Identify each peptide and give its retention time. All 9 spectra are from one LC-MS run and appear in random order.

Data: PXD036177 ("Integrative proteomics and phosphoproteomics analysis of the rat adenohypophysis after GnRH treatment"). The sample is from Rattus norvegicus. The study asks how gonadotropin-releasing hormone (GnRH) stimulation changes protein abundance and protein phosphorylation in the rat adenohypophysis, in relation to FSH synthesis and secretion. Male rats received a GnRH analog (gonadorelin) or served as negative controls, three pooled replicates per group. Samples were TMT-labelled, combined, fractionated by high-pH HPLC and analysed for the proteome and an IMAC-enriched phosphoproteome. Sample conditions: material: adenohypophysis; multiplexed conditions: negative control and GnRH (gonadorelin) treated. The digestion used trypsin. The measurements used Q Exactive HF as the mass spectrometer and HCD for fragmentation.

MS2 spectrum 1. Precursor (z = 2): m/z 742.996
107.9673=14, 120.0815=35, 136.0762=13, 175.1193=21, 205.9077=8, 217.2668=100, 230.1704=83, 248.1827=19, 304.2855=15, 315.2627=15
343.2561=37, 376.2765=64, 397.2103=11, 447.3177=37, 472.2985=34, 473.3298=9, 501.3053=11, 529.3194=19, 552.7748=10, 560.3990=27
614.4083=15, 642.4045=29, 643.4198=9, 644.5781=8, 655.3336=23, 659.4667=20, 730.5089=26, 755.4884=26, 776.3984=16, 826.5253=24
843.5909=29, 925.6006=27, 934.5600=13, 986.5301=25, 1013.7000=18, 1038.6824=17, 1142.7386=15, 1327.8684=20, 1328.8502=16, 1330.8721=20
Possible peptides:
#1 (tmt)-LEGILAVLAK(tmt) - almost certain
Annotation:
m/z 230.1704: cleaved tag
m/z 315.2627: a1+
m/z 343.2561: b1+
m/z 376.2765: y1+
m/z 447.3177: y2+
m/z 472.2985: b2+
m/z 529.3194: b3+
m/z 560.3990: y3+
m/z 614.4083: a4+
m/z 642.4045: b4+
m/z 659.4667: y4+
m/z 730.5089: y5+
m/z 755.4884: b5+
m/z 826.5253: b6+
m/z 843.5909: y6+
m/z 925.6006: b7+
m/z 1013.7000: y8+
m/z 1038.6824: b8+
m/z 1142.7386: y9+
Eluted at 56.4 min

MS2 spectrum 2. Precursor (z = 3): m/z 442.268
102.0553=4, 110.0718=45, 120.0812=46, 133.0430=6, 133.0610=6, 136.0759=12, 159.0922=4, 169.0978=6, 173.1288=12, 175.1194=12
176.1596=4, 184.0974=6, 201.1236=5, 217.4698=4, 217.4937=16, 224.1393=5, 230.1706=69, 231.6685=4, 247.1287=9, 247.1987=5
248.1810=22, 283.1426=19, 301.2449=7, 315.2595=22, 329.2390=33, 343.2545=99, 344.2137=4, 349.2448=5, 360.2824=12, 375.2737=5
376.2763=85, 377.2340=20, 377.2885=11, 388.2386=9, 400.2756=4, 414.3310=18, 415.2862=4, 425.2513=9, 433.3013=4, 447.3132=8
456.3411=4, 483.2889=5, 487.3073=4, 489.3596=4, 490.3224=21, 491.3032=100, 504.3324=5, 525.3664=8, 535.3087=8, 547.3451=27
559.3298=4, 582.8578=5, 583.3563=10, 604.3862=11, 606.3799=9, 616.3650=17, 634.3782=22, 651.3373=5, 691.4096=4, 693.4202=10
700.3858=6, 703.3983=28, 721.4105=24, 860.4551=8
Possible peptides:
#1 (tmt)-FLGSSLDK(tmt) - almost certain
Annotation:
m/z 120.0812: imm. F
m/z 230.1706: cleaved tag
m/z 349.2448: a1+
m/z 376.2763: y1+
m/z 377.2340: b1+
m/z 490.3224: b2+
m/z 491.3032: y2+
m/z 547.3451: b3+
m/z 604.3862: y3+
m/z 606.3799: a4+
m/z 616.3650: b4-H2O+
m/z 634.3782: b4+
m/z 703.3983: b5-H2O+
m/z 721.4105: b5+
Eluted at 41.6 min

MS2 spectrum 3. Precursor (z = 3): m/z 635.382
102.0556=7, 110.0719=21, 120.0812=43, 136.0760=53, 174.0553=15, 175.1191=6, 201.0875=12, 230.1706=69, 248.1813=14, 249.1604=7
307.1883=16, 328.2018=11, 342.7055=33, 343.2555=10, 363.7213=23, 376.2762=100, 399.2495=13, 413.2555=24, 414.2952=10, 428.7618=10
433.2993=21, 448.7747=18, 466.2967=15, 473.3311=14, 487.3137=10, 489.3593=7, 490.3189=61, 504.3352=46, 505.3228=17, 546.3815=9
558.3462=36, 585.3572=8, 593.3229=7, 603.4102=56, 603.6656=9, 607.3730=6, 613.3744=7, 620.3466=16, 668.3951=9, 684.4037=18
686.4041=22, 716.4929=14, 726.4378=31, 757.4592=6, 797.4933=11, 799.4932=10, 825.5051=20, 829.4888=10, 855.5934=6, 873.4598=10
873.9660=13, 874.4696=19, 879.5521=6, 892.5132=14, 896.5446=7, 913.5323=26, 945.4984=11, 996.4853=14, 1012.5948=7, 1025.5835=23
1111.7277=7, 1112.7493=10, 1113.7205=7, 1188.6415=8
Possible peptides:
#1 (tmt)-SLQPAVAEYIVQK(tmt) - almost certain
Annotation:
m/z 102.0556: imm. E
m/z 136.0760: imm. Y
m/z 230.1706: cleaved tag
m/z 376.2762: y1+
m/z 487.3137: y2-NH3+
m/z 504.3352: y2+
m/z 558.3462: b3+
m/z 603.4102: y3+
m/z 716.4929: y4+
m/z 726.4378: b5+
m/z 825.5051: b6+
m/z 879.5521: y5+
m/z 896.5446: b7+
m/z 1025.5835: b8+
m/z 1188.6415: b9+
Eluted at 46.8 min

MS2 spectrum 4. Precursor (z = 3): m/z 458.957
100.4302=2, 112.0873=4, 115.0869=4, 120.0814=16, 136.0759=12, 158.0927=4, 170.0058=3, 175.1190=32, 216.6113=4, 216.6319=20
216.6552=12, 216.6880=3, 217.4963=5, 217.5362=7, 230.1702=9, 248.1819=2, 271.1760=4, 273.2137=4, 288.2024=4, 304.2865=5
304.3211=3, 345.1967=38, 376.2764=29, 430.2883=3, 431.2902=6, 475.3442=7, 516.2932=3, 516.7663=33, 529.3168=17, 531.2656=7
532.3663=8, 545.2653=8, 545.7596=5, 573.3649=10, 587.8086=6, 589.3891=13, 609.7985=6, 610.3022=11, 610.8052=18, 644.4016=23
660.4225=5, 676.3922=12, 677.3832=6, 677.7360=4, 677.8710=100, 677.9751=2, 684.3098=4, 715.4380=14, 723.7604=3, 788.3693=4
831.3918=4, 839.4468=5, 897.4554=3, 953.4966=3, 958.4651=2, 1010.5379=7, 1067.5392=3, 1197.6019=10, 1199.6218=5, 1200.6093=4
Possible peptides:
#1 (tmt)-MVLAAAGGVK(tmt) - almost certain
Annotation:
m/z 230.1702: cleaved tag
m/z 376.2764: y1+
m/z 475.3442: y2+
m/z 532.3663: y3+
m/z 573.3649: b3+
m/z 589.3891: y4+
m/z 644.4016: b4+
m/z 660.4225: y5+
m/z 715.4380: b5+
Eluted at 39.3 min

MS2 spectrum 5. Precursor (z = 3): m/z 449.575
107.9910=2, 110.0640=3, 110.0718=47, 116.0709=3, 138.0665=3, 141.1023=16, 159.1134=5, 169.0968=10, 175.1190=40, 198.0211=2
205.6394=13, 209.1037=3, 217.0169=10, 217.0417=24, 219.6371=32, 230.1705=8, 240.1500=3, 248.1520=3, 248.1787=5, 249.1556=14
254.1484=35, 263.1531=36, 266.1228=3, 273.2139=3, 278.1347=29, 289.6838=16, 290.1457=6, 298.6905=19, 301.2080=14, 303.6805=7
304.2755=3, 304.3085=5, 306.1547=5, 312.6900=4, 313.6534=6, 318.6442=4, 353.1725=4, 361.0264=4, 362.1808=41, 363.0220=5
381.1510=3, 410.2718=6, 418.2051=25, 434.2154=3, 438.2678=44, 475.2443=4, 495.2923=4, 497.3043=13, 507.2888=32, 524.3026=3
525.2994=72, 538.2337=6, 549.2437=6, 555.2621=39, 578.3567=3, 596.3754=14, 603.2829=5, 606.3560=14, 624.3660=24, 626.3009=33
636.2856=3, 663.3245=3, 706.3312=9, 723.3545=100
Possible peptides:
#1 (tmt)-AHSVPAHQDR - almost certain
Annotation:
m/z 110.0718: imm. H
m/z 141.1023: int PA-CO
m/z 169.0968: int PA
m/z 175.1190: y1+
m/z 209.1037: int AH
m/z 219.6371: b2++
m/z 230.1705: cleaved tag
m/z 254.1484: b3-H2O++
m/z 263.1531: b3++
m/z 266.1228: int HQ
m/z 273.2139: a1+
m/z 278.1347: y4++
m/z 290.1457: y2+
m/z 301.2080: b1+
m/z 303.6805: b4-H2O++
m/z 306.1547: int PAH
m/z 312.6900: b4++
m/z 313.6534: y5++
m/z 353.1725: y6-H2O++
m/z 362.1808: y6++
m/z 381.1510: int HQD
m/z 410.2718: a2+
m/z 418.2051: y3+
m/z 434.2154: int PAHQ
m/z 438.2678: b2+
m/z 497.3043: a3+
m/z 507.2888: b3-H2O+
m/z 525.2994: b3+
m/z 538.2337: y4-NH3+
m/z 549.2437: int PAHQD
m/z 555.2621: y4+
m/z 596.3754: a4+
m/z 606.3560: b4-H2O+
m/z 624.3660: b4+
m/z 626.3009: y5+
m/z 706.3312: y6-NH3+
m/z 723.3545: y6+
Eluted at 5.1 min

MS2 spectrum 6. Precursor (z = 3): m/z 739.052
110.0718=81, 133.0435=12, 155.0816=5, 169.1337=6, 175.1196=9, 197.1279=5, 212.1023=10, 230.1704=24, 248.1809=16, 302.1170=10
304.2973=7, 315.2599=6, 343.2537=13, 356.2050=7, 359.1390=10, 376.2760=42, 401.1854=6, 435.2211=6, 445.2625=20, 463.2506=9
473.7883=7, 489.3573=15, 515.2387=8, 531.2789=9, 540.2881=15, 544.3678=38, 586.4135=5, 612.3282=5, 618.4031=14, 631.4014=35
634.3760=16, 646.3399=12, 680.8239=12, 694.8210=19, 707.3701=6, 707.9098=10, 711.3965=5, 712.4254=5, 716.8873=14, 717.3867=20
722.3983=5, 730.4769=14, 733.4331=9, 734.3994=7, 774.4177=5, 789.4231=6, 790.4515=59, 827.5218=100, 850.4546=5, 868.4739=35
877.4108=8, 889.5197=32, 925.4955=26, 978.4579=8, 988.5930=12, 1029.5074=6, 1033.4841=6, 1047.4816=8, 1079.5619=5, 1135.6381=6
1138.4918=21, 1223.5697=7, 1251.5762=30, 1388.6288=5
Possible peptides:
#1 (tmt)-LMGDAC(cam)TC(cam)LHPVSPAK(tmt) - almost certain
Annotation:
m/z 110.0718: imm. H
m/z 133.0435: imm. C(cam)
m/z 169.1337: int PV-CO
m/z 197.1279: int PV
m/z 230.1704: cleaved tag
m/z 315.2599: a1+
m/z 343.2537: b1+
m/z 376.2760: y1+
m/z 473.7883: y7-H2O++
m/z 544.3678: y3+
m/z 631.4014: y4+
m/z 646.3399: b4+
m/z 694.8210: b10++
m/z 717.3867: b5+
m/z 730.4769: y5+
m/z 827.5218: y6+
m/z 877.4108: b6+
m/z 978.4579: b7+
m/z 1138.4918: b8+
m/z 1251.5762: b9+
m/z 1388.6288: b10+
Eluted at 36.2 min

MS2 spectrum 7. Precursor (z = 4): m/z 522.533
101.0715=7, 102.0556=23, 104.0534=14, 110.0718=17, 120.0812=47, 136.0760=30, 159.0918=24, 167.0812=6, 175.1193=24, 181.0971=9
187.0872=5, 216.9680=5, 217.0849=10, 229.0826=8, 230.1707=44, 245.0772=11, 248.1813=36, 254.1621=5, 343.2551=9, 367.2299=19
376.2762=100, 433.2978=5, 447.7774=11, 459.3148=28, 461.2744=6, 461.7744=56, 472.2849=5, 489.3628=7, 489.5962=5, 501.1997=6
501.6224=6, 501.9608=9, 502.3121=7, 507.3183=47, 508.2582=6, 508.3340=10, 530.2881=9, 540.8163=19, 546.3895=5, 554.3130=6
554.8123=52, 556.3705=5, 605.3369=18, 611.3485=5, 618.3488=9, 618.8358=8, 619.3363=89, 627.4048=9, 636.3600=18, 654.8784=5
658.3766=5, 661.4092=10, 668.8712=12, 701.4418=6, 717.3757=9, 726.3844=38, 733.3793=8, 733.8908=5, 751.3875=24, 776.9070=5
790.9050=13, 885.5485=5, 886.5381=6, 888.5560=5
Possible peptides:
#1 (tmt)-YDGK(tmt)WEVDEMK(tmt) - almost certain
Annotation:
m/z 102.0556: imm. E
m/z 104.0534: imm. M
m/z 136.0760: imm. Y
m/z 159.0918: imm. W
m/z 230.1707: cleaved tag
m/z 245.0772: int DE
m/z 254.1621: y2++
m/z 376.2762: y1+
m/z 461.7744: b4++
m/z 507.3183: y2+
m/z 508.2582: b2+
m/z 554.8123: b5++
m/z 618.3488: y3-H2O+
m/z 619.3363: b6++
m/z 636.3600: y3+
m/z 668.8712: b7++
m/z 717.3757: b8-H2O++
m/z 726.3844: b8++
m/z 733.3793: y4-H2O+
m/z 751.3875: y4+
m/z 790.9050: b9++
Eluted at 38.8 min

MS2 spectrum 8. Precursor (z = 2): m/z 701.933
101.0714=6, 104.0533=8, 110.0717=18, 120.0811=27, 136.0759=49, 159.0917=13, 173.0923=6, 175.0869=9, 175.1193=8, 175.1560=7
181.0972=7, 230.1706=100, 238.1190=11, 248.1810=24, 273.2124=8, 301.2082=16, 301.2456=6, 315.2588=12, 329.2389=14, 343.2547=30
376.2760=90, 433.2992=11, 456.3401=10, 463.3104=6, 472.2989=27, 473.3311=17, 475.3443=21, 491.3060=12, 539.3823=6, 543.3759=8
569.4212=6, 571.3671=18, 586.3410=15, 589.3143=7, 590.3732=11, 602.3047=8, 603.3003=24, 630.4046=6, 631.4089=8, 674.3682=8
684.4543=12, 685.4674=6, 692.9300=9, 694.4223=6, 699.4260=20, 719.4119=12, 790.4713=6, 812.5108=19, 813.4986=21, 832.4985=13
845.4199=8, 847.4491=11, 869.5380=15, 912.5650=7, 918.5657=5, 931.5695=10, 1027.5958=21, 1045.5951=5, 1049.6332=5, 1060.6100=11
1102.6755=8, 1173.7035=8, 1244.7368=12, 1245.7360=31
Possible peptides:
#1 (tmt)-LEVLEVDK(tmt) - almost certain
Annotation:
m/z 230.1706: cleaved tag
m/z 315.2588: a1+
m/z 343.2547: b1+
m/z 376.2760: y1+
m/z 472.2989: b2+
m/z 491.3060: y2+
m/z 543.3759: a3+
m/z 571.3671: b3+
m/z 590.3732: y3+
m/z 684.4543: b4+
m/z 692.9300: precursor-H2O++
m/z 719.4119: y4+
m/z 813.4986: b5+
m/z 832.4985: y5+
m/z 912.5650: b6+
m/z 931.5695: y6+
m/z 1027.5958: b7+
m/z 1060.6100: y7+
Eluted at 45.7 min

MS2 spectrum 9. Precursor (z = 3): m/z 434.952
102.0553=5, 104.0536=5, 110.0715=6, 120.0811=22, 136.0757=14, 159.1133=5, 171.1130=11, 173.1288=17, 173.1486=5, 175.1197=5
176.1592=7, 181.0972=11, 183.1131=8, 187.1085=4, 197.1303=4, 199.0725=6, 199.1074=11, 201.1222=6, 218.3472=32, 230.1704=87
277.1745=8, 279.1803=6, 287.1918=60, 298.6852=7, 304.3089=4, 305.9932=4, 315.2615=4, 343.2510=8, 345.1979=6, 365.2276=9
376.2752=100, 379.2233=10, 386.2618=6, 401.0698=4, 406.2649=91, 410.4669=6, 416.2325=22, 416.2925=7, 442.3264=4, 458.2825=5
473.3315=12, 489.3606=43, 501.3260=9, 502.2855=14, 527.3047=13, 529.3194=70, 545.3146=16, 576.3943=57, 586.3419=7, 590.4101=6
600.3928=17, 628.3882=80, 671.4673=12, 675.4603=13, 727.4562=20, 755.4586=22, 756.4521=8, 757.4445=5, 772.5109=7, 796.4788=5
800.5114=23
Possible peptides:
#1 (tmt)-GELVVSLK(tmt) - almost certain
Annotation:
m/z 102.0553: imm. E
m/z 159.1133: int VS-CO
m/z 173.1288: int SL-CO
m/z 183.1131: int SL-H2O
m/z 187.1085: int VS
m/z 201.1222: int SL
m/z 230.1704: cleaved tag
m/z 287.1918: b1+
m/z 376.2752: y1+
m/z 416.2325: b2+
m/z 489.3606: y2+
m/z 501.3260: a3+
m/z 529.3194: b3+
m/z 576.3943: y3+
m/z 600.3928: a4+
m/z 628.3882: b4+
m/z 675.4603: y4+
m/z 727.4562: b5+
m/z 796.4788: b6-H2O+
Eluted at 42.7 min